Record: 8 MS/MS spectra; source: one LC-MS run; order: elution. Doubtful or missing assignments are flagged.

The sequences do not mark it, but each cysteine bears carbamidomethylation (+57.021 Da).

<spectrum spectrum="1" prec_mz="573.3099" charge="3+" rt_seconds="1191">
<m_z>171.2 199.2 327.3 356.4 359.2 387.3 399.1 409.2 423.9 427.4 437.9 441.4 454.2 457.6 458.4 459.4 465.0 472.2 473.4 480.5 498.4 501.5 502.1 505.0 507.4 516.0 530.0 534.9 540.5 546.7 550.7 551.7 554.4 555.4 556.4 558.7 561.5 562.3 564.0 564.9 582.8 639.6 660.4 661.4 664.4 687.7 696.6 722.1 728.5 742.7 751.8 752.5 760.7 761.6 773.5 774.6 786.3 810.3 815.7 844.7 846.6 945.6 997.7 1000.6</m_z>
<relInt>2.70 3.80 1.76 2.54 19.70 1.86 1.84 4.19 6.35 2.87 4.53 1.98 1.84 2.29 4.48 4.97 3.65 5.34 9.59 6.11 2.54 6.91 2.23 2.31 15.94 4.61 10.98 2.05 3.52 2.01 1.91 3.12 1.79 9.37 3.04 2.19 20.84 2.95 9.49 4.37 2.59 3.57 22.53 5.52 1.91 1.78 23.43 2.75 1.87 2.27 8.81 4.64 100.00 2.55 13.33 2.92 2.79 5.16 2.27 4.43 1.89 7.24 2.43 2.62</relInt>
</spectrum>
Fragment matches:
660.4 → y6+
773.5 → y7+
844.7 → y8+
639.6 → y11++
696.6 → y12++
760.7 → y13++
507.4 → y13+++
199.2 → b2+
327.3 → b3+
441.4 → b4+
437.9 → b7++
945.6 → b8+
473.4 → b8++
530.0 → b9++
722.1 → b13++
171.2 → a2+
555.4 → b5+ or y5-H2O+
751.8 → y13-H2O++ or y13-NH3++
661.4 → y6+ iso1
774.6 → y7+ iso1
Candidate sequences:
1) VVQNNRYAISTPVEK - 0.99
PTMs: none | Formula: C75H124N22O24 | Organism: Bacillus subtilis | Neutral mass: 1716.908 Da

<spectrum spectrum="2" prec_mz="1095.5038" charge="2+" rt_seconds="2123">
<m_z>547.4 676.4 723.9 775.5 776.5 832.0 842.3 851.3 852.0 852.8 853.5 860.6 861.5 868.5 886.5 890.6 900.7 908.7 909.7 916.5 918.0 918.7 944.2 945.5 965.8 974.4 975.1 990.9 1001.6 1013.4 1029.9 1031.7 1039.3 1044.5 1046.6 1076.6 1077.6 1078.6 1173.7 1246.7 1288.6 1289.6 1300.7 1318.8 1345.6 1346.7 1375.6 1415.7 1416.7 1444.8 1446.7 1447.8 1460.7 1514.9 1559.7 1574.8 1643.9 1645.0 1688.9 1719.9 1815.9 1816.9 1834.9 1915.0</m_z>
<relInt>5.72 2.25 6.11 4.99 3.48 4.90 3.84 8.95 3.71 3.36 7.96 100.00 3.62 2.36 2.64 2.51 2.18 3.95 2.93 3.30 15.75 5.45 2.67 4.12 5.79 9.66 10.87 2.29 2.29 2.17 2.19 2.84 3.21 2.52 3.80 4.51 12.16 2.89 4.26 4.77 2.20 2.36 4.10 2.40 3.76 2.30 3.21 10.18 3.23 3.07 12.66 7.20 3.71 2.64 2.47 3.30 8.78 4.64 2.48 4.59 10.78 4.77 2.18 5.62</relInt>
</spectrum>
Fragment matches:
547.4 → y5+
676.4 → y6+
775.5 → y7+
890.6 → y8+
1046.6 → y9+
1246.7 → y11+
1446.7 → y13+
723.9 → y13++
832.0 → y15++
1719.9 → y16+
860.6 → y16++
1834.9 → y17+
918.0 → y17++
974.4 → y18++
1300.7 → b12+
1415.7 → b13+
1514.9 → b14+
1643.9 → b15+
1815.9 → b17+
1915.0 → b18+
916.5 → a9+
851.3 → b16++ or y16-H2O++
1416.7 → b13+ iso1
1447.8 → y13+ iso1
Candidate sequences:
1) LEIN[+0.9840]GTDAEAERDVEGDVEK - 0.99
PTMs: deamidation on N4 | Formula: C89H144N24O40 | Organism: Bacillus subtilis | Neutral mass: 2188.993 Da

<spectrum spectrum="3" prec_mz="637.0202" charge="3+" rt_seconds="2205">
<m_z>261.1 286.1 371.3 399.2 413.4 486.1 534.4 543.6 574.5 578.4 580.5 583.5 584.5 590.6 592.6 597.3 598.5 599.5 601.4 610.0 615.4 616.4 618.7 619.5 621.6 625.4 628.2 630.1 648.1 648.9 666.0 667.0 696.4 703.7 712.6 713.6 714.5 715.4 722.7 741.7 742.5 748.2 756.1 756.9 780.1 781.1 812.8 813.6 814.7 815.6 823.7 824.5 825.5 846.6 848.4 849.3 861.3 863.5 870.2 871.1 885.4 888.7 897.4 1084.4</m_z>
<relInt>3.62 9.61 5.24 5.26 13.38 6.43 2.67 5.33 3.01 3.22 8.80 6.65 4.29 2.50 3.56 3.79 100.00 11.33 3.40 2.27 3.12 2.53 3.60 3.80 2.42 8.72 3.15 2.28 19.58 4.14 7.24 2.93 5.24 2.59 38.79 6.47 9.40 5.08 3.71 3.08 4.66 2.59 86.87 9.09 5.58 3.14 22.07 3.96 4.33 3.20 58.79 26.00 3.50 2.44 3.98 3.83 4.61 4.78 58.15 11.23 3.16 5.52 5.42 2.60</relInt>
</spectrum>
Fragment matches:
413.4 → y7++
598.5 → y11++
712.6 → y13++
756.1 → y14++
812.8 → y15++
870.2 → y16++
580.5 → y16+++
286.1 → b3+
399.2 → b4+
486.1 → b5+
714.5 → b7+
1084.4 → b11+
648.1 → y12++ or b13++
715.4 → b7+ iso1
Candidate sequences:
1) GIDLSQ[+0.9840]VPTGDPLGRVRK - 0.85
PTMs: deamidation on Q6 | Formula: C82H141N25O27 | Organism: Bacillus subtilis | Neutral mass: 1908.039 Da

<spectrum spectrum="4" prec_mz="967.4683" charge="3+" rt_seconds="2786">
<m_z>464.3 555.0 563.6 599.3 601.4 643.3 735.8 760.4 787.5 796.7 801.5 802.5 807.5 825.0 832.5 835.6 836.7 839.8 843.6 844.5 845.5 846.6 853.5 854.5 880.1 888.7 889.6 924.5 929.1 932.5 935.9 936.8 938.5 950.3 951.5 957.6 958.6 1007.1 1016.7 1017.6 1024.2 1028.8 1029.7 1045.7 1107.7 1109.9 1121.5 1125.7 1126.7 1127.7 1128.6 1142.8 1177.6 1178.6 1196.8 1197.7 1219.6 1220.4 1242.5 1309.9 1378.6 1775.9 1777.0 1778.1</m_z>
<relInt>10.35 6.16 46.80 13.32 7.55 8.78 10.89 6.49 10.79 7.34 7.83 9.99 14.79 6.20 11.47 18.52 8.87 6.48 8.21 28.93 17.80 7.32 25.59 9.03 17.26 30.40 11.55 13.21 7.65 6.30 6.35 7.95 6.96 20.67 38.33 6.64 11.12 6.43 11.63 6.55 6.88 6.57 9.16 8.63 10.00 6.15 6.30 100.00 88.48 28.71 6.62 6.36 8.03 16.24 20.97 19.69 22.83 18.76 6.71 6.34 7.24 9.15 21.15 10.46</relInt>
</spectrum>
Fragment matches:
464.3 → y4+
601.4 → y5+
787.5 → y7+
844.5 → y8+
957.6 → y9+
1028.8 → y10+
1125.7 → y11+
563.6 → y11++
1196.8 → y12+
599.3 → y12++
1309.9 → y13+
735.8 → y14++
1007.1 → y19++
1121.5 → y21++
1177.6 → y22++
1242.5 → y23++
1045.7 → b8+
796.7 → b13++
1775.9 → b15+
832.5 → b23+++
1107.7 → y11-H2O+
1178.6 → y12-H2O+
643.3 → b5-NH3+
888.7 → b15++ or b7+
845.5 → y8+ iso1
1126.7 → y11+ iso1
1197.7 → y12+ iso1
Candidate sequences:
1) ECQELVER[+0.9840]TGIDCLAPALGSVHGPYK - 0.40
2) ECQ[+0.9840]ELVERTGIDCLAPALGSVHGPYK - 0.20
Too few site-determining ions to place the modification firmly.
Neutral mass: 2899.383 Da

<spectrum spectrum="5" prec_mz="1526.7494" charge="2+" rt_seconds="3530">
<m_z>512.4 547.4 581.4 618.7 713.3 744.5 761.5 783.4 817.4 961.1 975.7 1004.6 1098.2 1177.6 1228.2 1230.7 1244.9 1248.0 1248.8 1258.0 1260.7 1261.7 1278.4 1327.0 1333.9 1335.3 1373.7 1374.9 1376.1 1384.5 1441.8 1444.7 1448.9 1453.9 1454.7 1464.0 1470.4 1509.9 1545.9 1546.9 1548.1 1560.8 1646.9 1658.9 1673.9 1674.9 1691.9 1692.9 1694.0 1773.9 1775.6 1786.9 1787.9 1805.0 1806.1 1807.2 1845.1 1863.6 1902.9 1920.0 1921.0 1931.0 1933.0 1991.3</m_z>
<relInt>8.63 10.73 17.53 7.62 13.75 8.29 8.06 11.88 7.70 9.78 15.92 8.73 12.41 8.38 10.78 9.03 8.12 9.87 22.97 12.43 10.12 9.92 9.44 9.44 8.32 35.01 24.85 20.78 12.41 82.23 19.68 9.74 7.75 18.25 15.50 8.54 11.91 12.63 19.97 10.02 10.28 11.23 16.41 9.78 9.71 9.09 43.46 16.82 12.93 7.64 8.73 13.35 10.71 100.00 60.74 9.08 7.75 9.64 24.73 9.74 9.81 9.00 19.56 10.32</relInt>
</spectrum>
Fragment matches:
547.4 → y5+
1177.6 → y10+
1691.9 → y15+
1805.0 → y16+
1920.0 → y17+
1228.2 → y22++
1384.5 → y25++
1470.4 → y27++
761.5 → b7+
975.7 → b9+
1453.9 → b27++
817.4 → y8-H2O+
1004.6 → y9-NH3+
1673.9 → y15-H2O+
581.4 → b6-NH3+
744.5 → b7-NH3+
1658.9 → b16-H2O+
1333.9 → a13+
1230.7 → y11-H2O+ or b12-H2O+
1248.8 → b12+ or y11+
1441.8 → y26++ or b14-NH3+
1786.9 → b17-H2O+ or y16-H2O+
1692.9 → y15+ iso1
1806.1 → y16+ iso1
1921.0 → y17+ iso1
Candidate sequences:
1) LGDVNVYTISADLPFAQARWCGAN[+0.9840]GIDK - 0.60
2) LGDVNVYTISADLPFAQ[+0.9840]ARWCGANGIDK - 0.25
Too few site-determining ions to place the modification firmly.
Organism: Bacillus subtilis | Neutral mass: 3051.484 Da

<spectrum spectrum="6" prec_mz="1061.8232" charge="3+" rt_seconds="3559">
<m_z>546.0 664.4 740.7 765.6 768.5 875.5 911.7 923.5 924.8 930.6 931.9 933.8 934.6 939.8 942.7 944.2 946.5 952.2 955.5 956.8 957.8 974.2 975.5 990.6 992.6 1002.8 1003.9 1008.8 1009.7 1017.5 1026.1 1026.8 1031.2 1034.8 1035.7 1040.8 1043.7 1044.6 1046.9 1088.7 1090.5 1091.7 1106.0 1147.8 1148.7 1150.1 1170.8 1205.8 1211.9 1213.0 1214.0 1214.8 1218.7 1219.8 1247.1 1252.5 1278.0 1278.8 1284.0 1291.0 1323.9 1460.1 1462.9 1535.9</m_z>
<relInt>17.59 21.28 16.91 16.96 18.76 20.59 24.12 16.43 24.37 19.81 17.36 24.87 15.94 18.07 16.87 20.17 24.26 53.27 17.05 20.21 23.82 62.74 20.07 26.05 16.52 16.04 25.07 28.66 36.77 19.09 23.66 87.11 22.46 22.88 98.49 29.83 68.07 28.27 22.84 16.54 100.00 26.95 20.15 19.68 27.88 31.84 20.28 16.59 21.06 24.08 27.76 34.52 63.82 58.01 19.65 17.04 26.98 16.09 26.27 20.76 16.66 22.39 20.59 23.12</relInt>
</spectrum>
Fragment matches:
664.4 → y5+
765.6 → y6+
1218.7 → y10+
1003.9 → y17++
1278.0 → y22++
933.8 → b17++
975.5 → y8-H2O+
974.2 → b18-H2O++
546.0 → y9++ or b10++
1046.9 → y18++ or b19++
1090.5 → y9+ or b10+
1219.8 → y10+ iso1
Candidate sequences:
1) DLISSLMNSESAEEEETVQPEVTYEQPK with an M+1 precursor - 0.65
2) DLISSLMN[+0.9840]SESAEEEETVQPEVTYEQPK - 0.20
Organism: Bacillus subtilis | Neutral mass: 3182.448 Da (M+1 peak)

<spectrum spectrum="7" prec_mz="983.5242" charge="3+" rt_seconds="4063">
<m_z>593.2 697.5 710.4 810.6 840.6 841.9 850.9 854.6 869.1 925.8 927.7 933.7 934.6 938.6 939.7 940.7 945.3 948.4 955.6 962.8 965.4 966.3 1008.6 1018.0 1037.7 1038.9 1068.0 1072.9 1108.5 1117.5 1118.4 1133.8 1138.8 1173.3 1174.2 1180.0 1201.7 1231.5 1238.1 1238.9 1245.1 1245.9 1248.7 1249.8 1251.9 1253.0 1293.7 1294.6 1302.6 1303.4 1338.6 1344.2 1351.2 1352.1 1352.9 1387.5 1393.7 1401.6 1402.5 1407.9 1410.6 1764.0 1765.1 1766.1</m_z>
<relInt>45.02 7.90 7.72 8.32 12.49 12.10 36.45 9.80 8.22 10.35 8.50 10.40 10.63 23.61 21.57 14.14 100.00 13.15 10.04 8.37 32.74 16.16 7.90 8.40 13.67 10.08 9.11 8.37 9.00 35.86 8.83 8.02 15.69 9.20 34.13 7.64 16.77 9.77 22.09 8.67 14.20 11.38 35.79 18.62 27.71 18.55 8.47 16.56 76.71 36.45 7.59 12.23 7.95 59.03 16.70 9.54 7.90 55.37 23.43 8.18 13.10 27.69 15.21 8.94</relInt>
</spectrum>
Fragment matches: no assignments
Candidate sequences: no peptide assigned
Neutral mass: 2947.551 Da

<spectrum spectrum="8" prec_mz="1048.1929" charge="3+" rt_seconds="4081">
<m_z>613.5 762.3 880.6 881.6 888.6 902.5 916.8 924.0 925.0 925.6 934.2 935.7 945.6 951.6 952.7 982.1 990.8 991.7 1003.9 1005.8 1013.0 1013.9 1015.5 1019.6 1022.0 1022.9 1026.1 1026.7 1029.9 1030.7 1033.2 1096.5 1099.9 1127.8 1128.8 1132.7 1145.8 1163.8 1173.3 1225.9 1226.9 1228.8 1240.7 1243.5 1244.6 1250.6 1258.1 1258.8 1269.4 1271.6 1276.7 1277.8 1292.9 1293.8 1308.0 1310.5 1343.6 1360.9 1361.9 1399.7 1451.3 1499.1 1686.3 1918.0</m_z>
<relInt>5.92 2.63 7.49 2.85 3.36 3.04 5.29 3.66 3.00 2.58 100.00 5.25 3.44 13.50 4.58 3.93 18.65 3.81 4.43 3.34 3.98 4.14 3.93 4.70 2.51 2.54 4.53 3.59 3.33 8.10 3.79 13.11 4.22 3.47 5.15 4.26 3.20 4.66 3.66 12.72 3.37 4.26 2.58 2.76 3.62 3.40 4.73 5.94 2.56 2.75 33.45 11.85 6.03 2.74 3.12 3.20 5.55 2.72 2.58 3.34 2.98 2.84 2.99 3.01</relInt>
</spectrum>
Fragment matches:
916.8 → y8+
1128.8 → y10+
1225.9 → y11+
934.2 → y17++
990.8 → y18++
1099.9 → y20++
888.6 → b9+
945.6 → b10+
1163.8 → b12+
1276.7 → b13+
1918.0 → b19+
1499.1 → b29++
1145.8 → b12-H2O+
1258.8 → b13-H2O+
1277.8 → b13+ iso1
Candidate sequences:
1) VSESGVESLGFAIPSNDVEPIVDQLLQN[+0.9840]GK - 0.65
2) VSESGVESLGFAIPSNDVEPIVDQ[+0.9840]LLQNGK - 0.10
3) VSESGVESLGFAIPSNDVEPIVDQLLQ[+0.9840]NGK - 0.10
Too few site-determining ions to place the modification firmly.
Organism: Bacillus subtilis | Neutral mass: 3141.557 Da

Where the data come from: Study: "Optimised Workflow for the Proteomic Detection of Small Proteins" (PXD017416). Organism(s): Bacillus subtilis subsp. subtilis str. 168. Sample conditions: strain: 168 trp+; material: cells (intracellular proteins); extract: Lys-C digest; method: LTQ Orbitrap Elite, CID. The experiment used CID for fragmentation. Fragment masses are of low resolution, good to about 0.5 m/z.